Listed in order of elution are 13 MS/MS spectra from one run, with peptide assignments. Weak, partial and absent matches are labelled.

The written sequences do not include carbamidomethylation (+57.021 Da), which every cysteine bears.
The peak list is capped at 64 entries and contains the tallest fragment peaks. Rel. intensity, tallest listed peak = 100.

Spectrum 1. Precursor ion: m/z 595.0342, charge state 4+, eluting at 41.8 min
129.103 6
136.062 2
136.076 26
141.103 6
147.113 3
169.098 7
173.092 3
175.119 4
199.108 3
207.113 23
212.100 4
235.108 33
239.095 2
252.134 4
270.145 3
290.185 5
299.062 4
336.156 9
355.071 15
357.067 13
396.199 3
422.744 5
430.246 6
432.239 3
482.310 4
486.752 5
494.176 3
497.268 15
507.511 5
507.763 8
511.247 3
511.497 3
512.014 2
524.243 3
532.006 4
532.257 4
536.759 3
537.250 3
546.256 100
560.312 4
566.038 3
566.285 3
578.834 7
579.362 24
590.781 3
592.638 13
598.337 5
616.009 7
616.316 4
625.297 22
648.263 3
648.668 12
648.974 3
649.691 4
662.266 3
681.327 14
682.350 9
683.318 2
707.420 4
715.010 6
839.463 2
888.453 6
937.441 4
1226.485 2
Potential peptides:
- YATPAPSAKS[+79.9663]S[+79.9663]PSKHQPPPIR (50%)
- YATPAPS[+79.9663]AKSS[+79.9663]PSKHQPPPIR (35%)
- YATPAPS[+79.9663]AKS[+79.9663]SPSKHQPPPIR (10%)
Peak assignments (top candidate): 175.119 y1 +R | 482.310 y4 +PPI | 579.362 y5 +P | 290.185 y5^2 | 707.420 y6 +Q | 422.744 y7^2 +H | 578.834 y10^2 +PSK | 937.441 y16^2 | 625.297 y16^3 | 648.974 y17^3 +A | 681.327 y18^3 +P | 511.247 y18^4 | 715.010 y19^3 +T | 235.108 b2 +YA | 336.156 b3 +T | 888.453 y16-H3PO4^2 | 207.113 a2 | 590.781 p-NH3^4 | 252.134 internal-ATP-H2O | 270.145 internal-ATP | 136.076 Imm-Y | 511.497 y18^4 iso1

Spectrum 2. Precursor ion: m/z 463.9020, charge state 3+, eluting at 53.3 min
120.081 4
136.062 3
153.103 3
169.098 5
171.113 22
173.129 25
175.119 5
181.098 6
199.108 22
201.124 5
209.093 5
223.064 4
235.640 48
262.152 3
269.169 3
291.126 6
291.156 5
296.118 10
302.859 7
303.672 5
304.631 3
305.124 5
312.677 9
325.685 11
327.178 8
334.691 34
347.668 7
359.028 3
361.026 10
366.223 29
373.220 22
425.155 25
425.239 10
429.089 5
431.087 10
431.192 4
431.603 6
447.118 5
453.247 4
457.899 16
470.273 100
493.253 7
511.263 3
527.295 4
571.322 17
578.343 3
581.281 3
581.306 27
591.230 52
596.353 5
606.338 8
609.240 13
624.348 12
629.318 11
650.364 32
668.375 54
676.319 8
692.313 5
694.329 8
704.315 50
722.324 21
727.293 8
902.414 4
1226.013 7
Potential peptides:
- SRT[+79.9663]PSLPTPPTR (50%)
- S[+79.9663]RTPSLPTPPTR (50%)
Peak assignments (top candidate): 175.119 y1 +R | 373.220 y3 +PT | 470.273 y4 +P | 235.640 y4^2 | 571.322 y5 +T | 668.375 y6 +P | 334.691 y6^2 | 425.155 b3 +SRT[+79.9663] | 609.240 b5 +PS | 305.124 b5^2 | 722.324 b6 +L | 453.247 y4-NH3 | 650.364 y6-H2O | 325.685 y6-H2O^2 | 327.178 b3-H3PO4 | 511.263 b5-H3PO4 | 591.230 b5-H2O | 296.118 b5-H2O^2 | 624.348 b6-H3PO4 | 704.315 b6-H2O | 312.677 b6-H3PO4^2 | 902.414 b8-H2O | 694.329 a6 | 457.899 p-H2O^3 | 171.113 internal-PT-CO | 173.129 internal-SL-CO | 181.098 internal-PT-H2O | 199.108 internal-PT | 201.124 internal-SL

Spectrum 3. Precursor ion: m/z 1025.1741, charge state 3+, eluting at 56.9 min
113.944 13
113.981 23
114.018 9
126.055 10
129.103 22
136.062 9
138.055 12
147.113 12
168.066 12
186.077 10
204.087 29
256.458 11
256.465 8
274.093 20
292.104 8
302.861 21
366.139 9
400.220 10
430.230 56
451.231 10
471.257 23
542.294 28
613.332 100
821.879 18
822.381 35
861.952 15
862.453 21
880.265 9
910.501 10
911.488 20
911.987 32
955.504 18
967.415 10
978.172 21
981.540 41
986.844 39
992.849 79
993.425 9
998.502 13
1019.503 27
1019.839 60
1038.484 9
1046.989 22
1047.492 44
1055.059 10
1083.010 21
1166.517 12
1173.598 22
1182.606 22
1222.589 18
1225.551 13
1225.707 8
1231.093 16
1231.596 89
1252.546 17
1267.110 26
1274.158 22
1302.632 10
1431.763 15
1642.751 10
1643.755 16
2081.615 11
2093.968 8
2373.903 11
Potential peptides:
- KAEAAAAPTVAPGPAQPGHVSPTPATTS[+79.9663]PGEK (70%)
- KAEAAAAPTVAPGPAQPGHVSPTPATT[+79.9663]SPGEK (10%)
- KAEAAAAPTVAPGPAQPGHVSPTPAT[+79.9663]TSPGEK (10%)
Peak assignments (top candidate): 147.113 y1 +K | 430.230 y4 +PGE | 967.415 y9 | 1252.546 y12 +SPT | 1642.751 y16 | 821.879 y16^2 | 1046.989 y21^2 | 1231.093 y25^2 | 400.220 b4 | 471.257 b5 +A | 542.294 b6 +A | 613.332 b7 +A | 910.501 b10 +PTV | 981.540 b11 +A | 1431.763 b16 | 861.952 b19^2 +PGH | 911.488 b20^2 +V | 129.103 y1-H2O | 1038.484 y21-NH3^2 | 1222.589 y25-NH3^2 | 1019.503 p-NH3^3 | 451.231 internal-PGPAQ | 862.453 b19^2 iso1 | 911.987 b20^2 iso1 | 1019.839 p-NH3^3 iso1 | 1047.492 y21^2 iso1 | 1643.755 y16 iso1

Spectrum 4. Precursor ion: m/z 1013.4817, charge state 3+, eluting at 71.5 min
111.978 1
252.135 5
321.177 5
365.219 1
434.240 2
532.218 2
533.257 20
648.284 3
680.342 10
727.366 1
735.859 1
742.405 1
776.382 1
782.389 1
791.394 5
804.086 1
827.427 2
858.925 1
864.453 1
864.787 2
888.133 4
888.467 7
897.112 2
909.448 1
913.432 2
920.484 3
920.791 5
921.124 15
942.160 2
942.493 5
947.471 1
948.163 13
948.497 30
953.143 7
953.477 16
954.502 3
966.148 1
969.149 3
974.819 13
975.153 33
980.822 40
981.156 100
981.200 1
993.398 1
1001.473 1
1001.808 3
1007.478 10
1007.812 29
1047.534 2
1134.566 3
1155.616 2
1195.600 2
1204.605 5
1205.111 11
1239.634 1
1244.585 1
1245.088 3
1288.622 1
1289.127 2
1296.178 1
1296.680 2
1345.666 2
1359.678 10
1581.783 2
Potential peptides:
- T[+79.9663]PALS[+79.9663]PQRPLTTQQPQSGTLKDPDSSK (99%)
Peak assignments: 321.177 y3 +SSK | 533.257 y5 +PD | 648.284 y6 +D | 776.382 y7 +K | 1047.534 y10 +GTL | 1134.566 y11 +S | 1359.678 y13 +PQ | 680.342 y13^2 | 858.925 y16^2 +TQQ | 909.448 y17^2 +T | 1288.622 y23^2 | 897.112 y24^3 +L | 920.791 y25^3 +A | 953.143 y26^3 +P | 735.859 y14-NH3^2 | 1239.634 y23-H3PO4^2 | 1296.178 y24-H3PO4^2 | 252.135 b3-H3PO4 | 365.219 b4-H3PO4 | 532.218 b5-H3PO4 | 913.432 b8-H3PO4 | 993.398 b8-H2O | 727.366 b13-H3PO4^2 | 1581.783 b14-H3PO4 | 791.394 b14-H3PO4^2 | 947.471 b17-H3PO4^2 | 1204.605 b22-H3PO4^2 | 1244.585 b22-H2O^2 | 1245.088 b22-NH3^2 | 980.822 p-H3PO4^3 | 1007.478 p-H2O^3 | 1007.812 p-NH3^3 | 921.124 y25^3 iso1 | 953.477 y26^3 iso1 | 981.156 p-H3PO4^3 iso1 | 1205.111 b22-H3PO4^2 iso1 | 1289.127 y23^2 iso1 | 1296.680 y24-H3PO4^2 iso1

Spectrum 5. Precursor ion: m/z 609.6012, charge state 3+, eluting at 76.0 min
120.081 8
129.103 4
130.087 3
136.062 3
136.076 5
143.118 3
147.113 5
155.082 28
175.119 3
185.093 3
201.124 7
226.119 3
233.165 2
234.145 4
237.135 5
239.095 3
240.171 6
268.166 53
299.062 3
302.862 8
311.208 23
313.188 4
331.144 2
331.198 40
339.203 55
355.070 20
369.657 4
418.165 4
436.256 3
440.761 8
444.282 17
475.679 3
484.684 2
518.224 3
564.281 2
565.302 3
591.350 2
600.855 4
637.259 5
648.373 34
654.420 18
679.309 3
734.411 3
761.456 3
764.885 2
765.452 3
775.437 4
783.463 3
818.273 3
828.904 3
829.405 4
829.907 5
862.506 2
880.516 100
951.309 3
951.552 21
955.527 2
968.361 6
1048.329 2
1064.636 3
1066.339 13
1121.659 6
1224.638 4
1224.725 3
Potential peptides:
- VHS[+79.9663]DSETDDIGFIPSK (50%)
- VHSDS[+79.9663]ETDDIGFIPSK (45%)
Peak assignments (top candidate): 147.113 y1 +K | 234.145 y2 +S | 331.198 y3 +P | 444.282 y4 +I | 591.350 y5 +F | 648.373 y6 +G | 761.456 y7 +I | 237.135 b2 +VH | 951.309 b8 | 1066.339 b9 +D | 129.103 y1-H2O | 130.087 y1-NH3 | 313.188 y3-H2O | 637.259 b6-H3PO4 | 818.273 b7-H2O | 369.657 b7-H3PO4^2 | 968.361 b9-H3PO4 | 1048.329 b9-H2O | 484.684 b9-H3PO4^2 | 120.081 Imm-F

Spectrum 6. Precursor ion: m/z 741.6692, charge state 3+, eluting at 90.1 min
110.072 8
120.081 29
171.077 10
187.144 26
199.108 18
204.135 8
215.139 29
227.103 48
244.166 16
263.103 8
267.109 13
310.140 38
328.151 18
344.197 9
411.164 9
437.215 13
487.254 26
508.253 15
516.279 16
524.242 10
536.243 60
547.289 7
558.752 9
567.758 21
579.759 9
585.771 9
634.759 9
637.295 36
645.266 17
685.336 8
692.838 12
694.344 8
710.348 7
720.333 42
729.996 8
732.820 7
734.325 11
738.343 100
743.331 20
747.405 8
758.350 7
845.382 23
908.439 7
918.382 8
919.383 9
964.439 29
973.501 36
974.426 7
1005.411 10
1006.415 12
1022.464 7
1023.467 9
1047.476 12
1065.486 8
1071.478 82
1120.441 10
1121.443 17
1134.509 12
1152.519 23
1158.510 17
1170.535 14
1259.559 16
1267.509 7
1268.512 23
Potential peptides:
- HEGLAETPETSPESLSFS[+79.9663]PK (98%)
Peak assignments: 244.166 y2 +PK | 411.164 y3 +S[+79.9663] | 645.266 y5 +SF | 758.350 y6 +L | 845.382 y7 +S | 974.426 y8 +E | 1071.478 y9 +P | 536.243 y9^2 | 1158.510 y10 +S | 579.759 y10^2 | 1259.559 y11 +T | 743.331 y13^2 +PE | 267.109 b2 +HE | 437.215 b4 +GL | 508.253 b5 +A | 637.295 b6 +E | 738.343 b7 +T | 964.439 b9 +PE | 1065.486 b10 +T | 1152.519 b11 +S | 547.289 y5-H3PO4 | 747.405 y7-H3PO4 | 973.501 y9-H3PO4 | 487.254 y9-H3PO4^2 | 694.344 y13-H3PO4^2 | 734.325 y13-H2O^2 | 720.333 b7-H2O | 1047.476 b10-H2O | 524.242 b10-H2O^2 | 1134.509 b11-H2O | 567.758 b11-H2O^2 | 710.348 a7 | 199.108 internal-TP | 227.103 internal-PE | 310.140 internal-ETP-H2O | 328.151 internal-ETP | 110.072 Imm-H | 120.081 Imm-F

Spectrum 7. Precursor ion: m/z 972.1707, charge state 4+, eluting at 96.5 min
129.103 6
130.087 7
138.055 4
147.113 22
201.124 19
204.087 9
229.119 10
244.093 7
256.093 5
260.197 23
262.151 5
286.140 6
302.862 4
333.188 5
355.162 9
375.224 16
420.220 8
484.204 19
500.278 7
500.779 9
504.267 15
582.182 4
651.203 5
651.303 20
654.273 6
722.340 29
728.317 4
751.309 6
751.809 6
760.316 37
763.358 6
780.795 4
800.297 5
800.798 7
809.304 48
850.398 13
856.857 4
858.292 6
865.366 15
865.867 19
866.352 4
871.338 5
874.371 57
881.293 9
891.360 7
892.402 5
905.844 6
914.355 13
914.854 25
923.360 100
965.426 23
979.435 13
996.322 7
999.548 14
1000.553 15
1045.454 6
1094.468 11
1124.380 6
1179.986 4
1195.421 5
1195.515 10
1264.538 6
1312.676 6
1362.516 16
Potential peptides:
- SSS[+79.9663]PAPEFLASSPPDNKSPDEATAADQESEDDLSASR (20%)
- SSSPAPEFLASS[+79.9663]PPDNKSPDEATAADQESEDDLSASR (10%)
- S[+79.9663]SSPAPEFLASSPPDNKSPDEATAADQESEDDLSASR (10%)
- SSSPAPEFLASSPPDNKS[+79.9663]PDEATAADQESEDDLSASR (5%)
Peak assignments (top candidate): 262.151 y2 +SR | 333.188 y3 +A | 420.220 y4 +S | 763.358 y7 +DDL | 892.402 y8 +E | 979.435 y9 +S | 244.093 b3-H3PO4

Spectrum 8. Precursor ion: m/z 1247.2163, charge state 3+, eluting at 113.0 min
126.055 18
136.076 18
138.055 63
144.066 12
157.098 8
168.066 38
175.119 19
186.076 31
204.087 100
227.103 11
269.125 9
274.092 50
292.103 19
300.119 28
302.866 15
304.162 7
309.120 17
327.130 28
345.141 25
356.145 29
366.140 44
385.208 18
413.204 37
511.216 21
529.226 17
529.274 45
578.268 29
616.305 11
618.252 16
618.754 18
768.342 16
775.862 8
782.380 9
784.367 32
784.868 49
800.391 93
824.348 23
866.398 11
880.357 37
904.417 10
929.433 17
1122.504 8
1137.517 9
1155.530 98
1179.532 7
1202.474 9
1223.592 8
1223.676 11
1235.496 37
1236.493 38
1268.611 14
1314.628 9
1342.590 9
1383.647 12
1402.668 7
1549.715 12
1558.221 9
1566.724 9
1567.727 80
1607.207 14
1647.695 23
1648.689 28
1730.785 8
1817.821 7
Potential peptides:
- ESQPSPPAQEAGYS[+79.9663]TLAQSYPSDLPEEPSSPQER (45%)
- ESQPSPPAQEAGYST[+79.9663]LAQSYPSDLPEEPSSPQER (30%)
- ESQPSPPAQEAGYSTLAQS[+79.9663]YPSDLPEEPSSPQER (10%)
- ESQPSPPAQEAGY[+79.9663]STLAQSYPSDLPEEPSSPQER (10%)
Peak assignments (top candidate): 175.119 y1 +R | 304.162 y2 +E | 529.274 y4 +PQ | 616.305 y5 +S | 800.391 y7 +PS | 929.433 y8 +E | 1155.530 y10 +PE | 578.268 y10^2 | 1268.611 y11 +L | 1383.647 y12 +D | 1567.727 y14 +PS | 784.367 y14^2 | 1730.785 y15 +Y | 1817.821 y16 +S | 345.141 b3 +ESQ | 529.226 b5 +PS | 1122.504 b11 | 1179.532 b12 +G | 1342.590 b13 +Y | 782.380 y7-H2O | 1137.517 y10-H2O | 1549.715 y14-H2O | 327.130 b3-H2O | 511.216 b5-H2O | 904.417 b9-H2O | 227.103 internal-PE | 300.119 internal-PSD | 356.145 internal-PEE | 413.204 internal-PSDL | 136.076 Imm-Y | 784.868 y14^2 iso1

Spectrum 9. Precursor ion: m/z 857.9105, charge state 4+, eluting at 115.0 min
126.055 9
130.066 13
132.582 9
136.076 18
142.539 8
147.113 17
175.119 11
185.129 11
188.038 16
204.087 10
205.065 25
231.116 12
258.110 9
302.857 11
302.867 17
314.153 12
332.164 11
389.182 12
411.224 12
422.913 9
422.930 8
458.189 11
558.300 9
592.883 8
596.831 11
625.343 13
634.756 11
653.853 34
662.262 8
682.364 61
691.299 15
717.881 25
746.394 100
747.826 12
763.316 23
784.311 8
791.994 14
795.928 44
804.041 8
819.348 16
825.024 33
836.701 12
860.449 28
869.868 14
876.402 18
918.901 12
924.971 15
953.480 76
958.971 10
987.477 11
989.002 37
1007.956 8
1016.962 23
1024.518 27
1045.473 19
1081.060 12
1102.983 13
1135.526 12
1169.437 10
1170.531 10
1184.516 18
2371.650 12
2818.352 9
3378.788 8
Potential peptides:
- DSVDSAGTS[+79.9663]PTAVLAAGEEVGAGGGPGGGRPGAGTPLR (40%)
- DSVDS[+79.9663]AGTSPTAVLAAGEEVGAGGGPGGGRPGAGTPLR (20%)
- DS[+79.9663]VDSAGTSPTAVLAAGEEVGAGGGPGGGRPGAGTPLR (20%)
- DSVDSAGT[+79.9663]SPTAVLAAGEEVGAGGGPGGGRPGAGTPLR (5%)
Peak assignments (top candidate): 175.119 y1 +R | 596.831 y13^2 | 625.343 y14^2 +G | 653.853 y15^2 +G | 682.364 y16^2 +G | 717.881 y17^2 +A | 746.394 y18^2 +G | 795.928 y19^2 +V | 860.449 y20^2 +E | 924.971 y21^2 +E | 953.480 y22^2 +G | 989.002 y23^2 +A | 1024.518 y24^2 +A | 1081.060 y25^2 +L | 1169.437 b12 | 1170.531 b13-H3PO4 | 185.129 internal-LA | 258.110 internal-AGE

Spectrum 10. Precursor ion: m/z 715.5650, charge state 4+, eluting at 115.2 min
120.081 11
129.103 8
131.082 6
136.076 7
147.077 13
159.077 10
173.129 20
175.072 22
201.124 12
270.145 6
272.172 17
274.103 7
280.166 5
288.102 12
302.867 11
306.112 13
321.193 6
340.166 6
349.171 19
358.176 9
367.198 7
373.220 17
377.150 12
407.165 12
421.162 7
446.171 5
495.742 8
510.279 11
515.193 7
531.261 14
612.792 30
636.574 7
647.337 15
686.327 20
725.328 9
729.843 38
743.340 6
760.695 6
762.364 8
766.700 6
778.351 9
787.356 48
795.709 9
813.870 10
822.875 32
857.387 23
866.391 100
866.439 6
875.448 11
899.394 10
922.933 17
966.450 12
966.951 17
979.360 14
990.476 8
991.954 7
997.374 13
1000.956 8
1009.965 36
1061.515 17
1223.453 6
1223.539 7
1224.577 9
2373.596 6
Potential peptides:
- SSMASS[+79.9663]PISSISADSFYADIDHHTPR (80%)
- SSMAS[+79.9663]SPISSISADSFYADIDHHTPR (20%)
Peak assignments (top candidate): 272.172 y2 +PR | 373.220 y3 +T | 510.279 y4 +H | 647.337 y5 +H | 762.364 y6 +D | 875.448 y7 +I | 990.476 y8 +D | 495.742 y8^2 | 1061.515 y9 +A | 531.261 y9^2 | 1224.577 y10 +Y | 612.792 y10^2 | 686.327 y11^2 +F | 729.843 y12^2 +S | 787.356 y13^2 +D | 822.875 y14^2 +A | 866.391 y15^2 +S | 922.933 y16^2 +I | 966.450 y17^2 +S | 1009.965 y18^2 +S | 175.072 b2 +SS | 306.112 b3 +M | 377.150 b4 +A | 778.351 y13-H2O^2 | 813.870 y14-H2O^2 | 857.387 y15-H2O^2 | 1000.956 y18-H2O^2 | 288.102 b3-H2O | 446.171 b5-H2O | 743.340 b8-H3PO4 | 997.374 b10-H2O | 147.077 a2 | 131.082 internal-AS-CO | 159.077 internal-AS | 173.129 internal-IS-CO | 201.124 internal-IS | 274.103 internal-SAD | 120.081 Imm-F | 136.076 Imm-Y | 966.951 y17^2 iso1

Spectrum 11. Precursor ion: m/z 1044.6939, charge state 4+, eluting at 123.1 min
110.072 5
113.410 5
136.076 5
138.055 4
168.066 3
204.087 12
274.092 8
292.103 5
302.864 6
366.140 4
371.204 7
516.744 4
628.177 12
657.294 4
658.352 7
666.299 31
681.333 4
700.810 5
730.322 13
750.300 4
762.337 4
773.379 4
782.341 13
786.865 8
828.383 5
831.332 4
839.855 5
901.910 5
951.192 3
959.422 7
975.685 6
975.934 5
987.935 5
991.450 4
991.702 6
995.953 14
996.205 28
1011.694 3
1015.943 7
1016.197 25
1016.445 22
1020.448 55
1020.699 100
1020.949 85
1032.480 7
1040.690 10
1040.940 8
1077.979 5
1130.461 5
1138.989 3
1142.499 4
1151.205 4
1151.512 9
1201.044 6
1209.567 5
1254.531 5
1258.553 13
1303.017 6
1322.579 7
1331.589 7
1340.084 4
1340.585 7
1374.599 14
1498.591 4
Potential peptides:
- [-17.0265]-QS[+79.9663]PDHPTVGAGVLHITENGPTEVDYS[+79.9663]PSDMQDSSLSHK (90%)
Peak assignments: 371.204 y3 +SHK | 658.352 y6 +SSL | 773.379 y7 +D | 1032.480 y9 +MQ | 516.744 y9^2 | 1331.589 y12 +PSD | 666.299 y12^2 | 1498.591 y13 +S[+79.9663] | 831.332 y14^2 +Y | 1130.461 y20^2 | 628.177 b5 | 1322.579 b13 | 730.322 b14^2 +H | 786.865 b15^2 +I | 901.910 b17^2 +TE | 657.294 y12-H2O^2 | 700.810 y13-H3PO4^2 | 782.341 y14-H3PO4^2 | 839.855 y15-H3PO4^2 | 681.333 b14-H3PO4^2 | 828.383 b16-H2O^2 | 1077.979 b21-NH3^2 | 1142.499 b22-NH3^2 | 110.072 Imm-H | 136.076 Imm-Y

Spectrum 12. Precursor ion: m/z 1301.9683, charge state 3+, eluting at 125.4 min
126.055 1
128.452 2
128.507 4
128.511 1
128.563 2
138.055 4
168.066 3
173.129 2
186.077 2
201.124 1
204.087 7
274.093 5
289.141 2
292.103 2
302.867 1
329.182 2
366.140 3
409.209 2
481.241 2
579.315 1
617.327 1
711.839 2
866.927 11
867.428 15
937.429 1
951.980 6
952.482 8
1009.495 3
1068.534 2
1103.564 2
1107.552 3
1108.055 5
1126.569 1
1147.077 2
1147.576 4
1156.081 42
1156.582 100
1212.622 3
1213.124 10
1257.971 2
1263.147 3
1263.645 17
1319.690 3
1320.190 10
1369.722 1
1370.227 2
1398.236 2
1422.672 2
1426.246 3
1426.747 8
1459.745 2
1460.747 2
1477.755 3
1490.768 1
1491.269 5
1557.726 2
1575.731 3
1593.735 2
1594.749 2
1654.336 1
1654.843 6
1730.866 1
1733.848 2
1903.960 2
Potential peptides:
- SIQTS[+79.9663]PTEEGGVLTLPPVDGLPGRPPCPPGAESGPQTK (75%)
- SIQT[+79.9663]SPTEEGGVLTLPPVDGLPGRPPCPPGAESGPQTK (15%)
Peak assignments (top candidate): 617.327 y6 | 409.209 y8^2 +AE | 1068.534 y11 +PPG | 1422.672 y14 +PPC | 711.839 y14^2 | 866.927 y17^2 +PGR | 951.980 y19^2 +GL | 1009.495 y20^2 +D | 1107.552 y22^2 +PV | 1156.081 y23^2 +P | 1212.622 y24^2 +L | 1263.147 y25^2 +T | 1319.690 y26^2 +L | 1426.246 y29^2 +GGV | 1490.768 y30^2 +E | 1654.336 y33^2 +PTE | 201.124 b2 +SI | 329.182 b3 +Q | 1593.735 b15 | 1147.077 y23-H2O^2 | 1147.576 y23-NH3^2 | 1575.731 b15-H2O | 1903.960 b19-H3PO4 | 173.129 a2 | 579.315 internal-PPVDGL | 867.428 y17^2 iso1 | 952.482 y19^2 iso1 | 1108.055 y22^2 iso1 | 1156.582 y23^2 iso1 | 1426.747 y29^2 iso1 | 1594.749 b15 iso1

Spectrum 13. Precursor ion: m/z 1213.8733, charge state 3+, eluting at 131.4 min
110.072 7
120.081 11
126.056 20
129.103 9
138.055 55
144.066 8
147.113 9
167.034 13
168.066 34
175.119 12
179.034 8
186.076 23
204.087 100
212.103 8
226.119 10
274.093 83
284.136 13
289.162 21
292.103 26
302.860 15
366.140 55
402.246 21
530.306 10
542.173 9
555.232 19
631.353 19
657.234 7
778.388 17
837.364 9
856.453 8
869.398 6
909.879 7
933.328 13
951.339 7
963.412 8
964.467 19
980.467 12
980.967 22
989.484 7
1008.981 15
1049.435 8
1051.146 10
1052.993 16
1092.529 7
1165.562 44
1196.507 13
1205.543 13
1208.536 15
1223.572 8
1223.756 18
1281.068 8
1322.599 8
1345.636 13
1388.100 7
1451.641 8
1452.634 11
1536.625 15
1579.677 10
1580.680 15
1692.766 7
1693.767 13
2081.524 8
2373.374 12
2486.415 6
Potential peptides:
- HNSFS[+79.9663]PNSPQFNVSGPGLLEEDNQWM[+15.9949]TQINR (70%)
- HNS[+79.9663]FSPNSPQFNVSGPGLLEEDNQWM[+15.9949]TQINR (15%)
- HNSFSPNS[+79.9663]PQFNVSGPGLLEEDNQWM[+15.9949]TQINR (10%)
Peak assignments (top candidate): 175.119 y1 +R | 289.162 y2 +N | 402.246 y3 +I | 530.306 y4 +Q | 631.353 y5 +T | 778.388 y6 +M[+15.9949] | 964.467 y7 +W | 1092.529 y8 +Q | 1579.677 y12 | 1692.766 y13 +L | 980.467 y16^2 +PGL | 1008.981 y17^2 +G | 951.339 b8 | 1536.625 b13 | 1223.572 y21-H2O^2 | 555.232 b5-H3PO4 | 933.328 b8-H2O | 212.103 internal-GPG | 110.072 Imm-H | 120.081 Imm-F | 980.967 y16^2 iso1 | 1580.680 y12 iso1 | 1693.767 y13 iso1

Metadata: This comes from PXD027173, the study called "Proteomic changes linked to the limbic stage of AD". The sample material stems from Homo sapiens. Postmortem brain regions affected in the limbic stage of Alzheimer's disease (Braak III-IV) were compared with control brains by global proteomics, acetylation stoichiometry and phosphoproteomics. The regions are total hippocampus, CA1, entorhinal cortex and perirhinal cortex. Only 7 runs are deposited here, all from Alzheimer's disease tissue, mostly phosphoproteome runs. Recorded for this sample: material: brain tissue, entorhinal cortex; clinical group: Alzheimer's disease (Braak stage III-IV); extract: Fe(III)-IMAC phosphopeptide enrichment. Enzymatic digestion was performed using trypsin. Instrument: Q Exactive HF, HCD.